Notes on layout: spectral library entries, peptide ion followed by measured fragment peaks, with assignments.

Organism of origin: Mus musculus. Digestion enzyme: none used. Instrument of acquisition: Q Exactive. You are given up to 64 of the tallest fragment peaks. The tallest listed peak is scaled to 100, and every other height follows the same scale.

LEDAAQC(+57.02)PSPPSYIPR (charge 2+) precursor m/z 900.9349
• 101.07[2]
• 110.07[2]
• 120.08[3]
• 129.10[3]
• 175.12[3] y1
• 185.09[2] int(PS)
• 187.07[3] int(DA)
• 187.11[5]
• 215.14[4] a2
• 227.10[2]
• 243.13[6] b2
• 258.11[5] int(DAA)
• 271.14[2] int(AAQ)
• 272.17[24] y2
• 289.10[3] int(QC(+57.02))
• 298.10[2] int(EDA-18)
• 316.11[3] int(EDA)
• 318.15[6]
• 341.15[2]
• 358.16[10] b3
• 360.13[2] int(AQC(+57.02))
• 369.14[3]
• 371.19[3]
• 385.25[5] y3
• 387.15[4] int(EDAA)
• 399.20[3]
• 401.20[2] a4
• 403.17[2]
• 429.20[5] b4
• 455.22[2]
• 472.24[3] a5
• 500.23[6] b5
• 515.21[2]
• 517.26[2]
• 518.19[2]
• 546.20[2]
• 558.29[3] int(PPSYI)
• 592.27[2]
• 611.28[2]
• 628.29[4] b6
• 635.35[2] y5
• 642.32[2] y11-18(2+)
• 645.32[2]
• 674.31[2]
• 732.41[5] y6
• 742.38[2]
• 771.32[3]
• 788.32[6] b7
• 812.43[2] y7-17
• 829.46[35] y7
• 883.44[3]
• 916.49[6] y8
• 995.52[3] y9-18
• 1013.54[100] y9
• 1156.54[3] y10-17
• 1173.57[48] y10
• 1284.60[8] y11-17
• 1301.63[12] y11
• 1372.67[8] y12
• 1553.73[3]
• 1653.79[3]
• 1783.86[3]
• 2091.97[2]
• 2138.00[3]
Certainty: confident, 99%